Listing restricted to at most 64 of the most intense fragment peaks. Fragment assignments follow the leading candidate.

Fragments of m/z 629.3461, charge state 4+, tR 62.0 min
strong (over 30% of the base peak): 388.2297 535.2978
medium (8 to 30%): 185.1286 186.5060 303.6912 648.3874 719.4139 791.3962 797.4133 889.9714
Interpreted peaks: b2 = 185.1286 | y4 = 388.2297 | y5 = 535.2978 | y6 = 648.3874 | y7 = 719.4139 | b15 2+ = 791.3962 | b17-NH3 2+ = 889.9714
Ranking: {"IAGVNIPNHQHTEIGLTAIFGVGR": "90%"}
Chemical formula: C112H180N34O32
Intensity explained: 84%
Cleavages seen: 6 of 23
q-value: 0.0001
Protein match: Small ribosomal subunit protein uS13 (rpsM, A0A0J5ZC00)
Location: 4-27
Measured neutral mass: 2513.355 Da
Residues whose order the peaks leave open: I1-A2, G3-G15, L16-T17, G21-R24

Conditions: The sample was sourced from Burkholderia sp. H5.7(2011). Sample conditions: strain: SRS-46; genome: SAMN08567954; material: cells; treatment: untreated (no uranium); dose: 0 µM uranium; time: 1 day; medium: 4 M medium with 0.04% yeast extract. Protease: trypsin. Measurements were performed with Q Exactive as the instrument.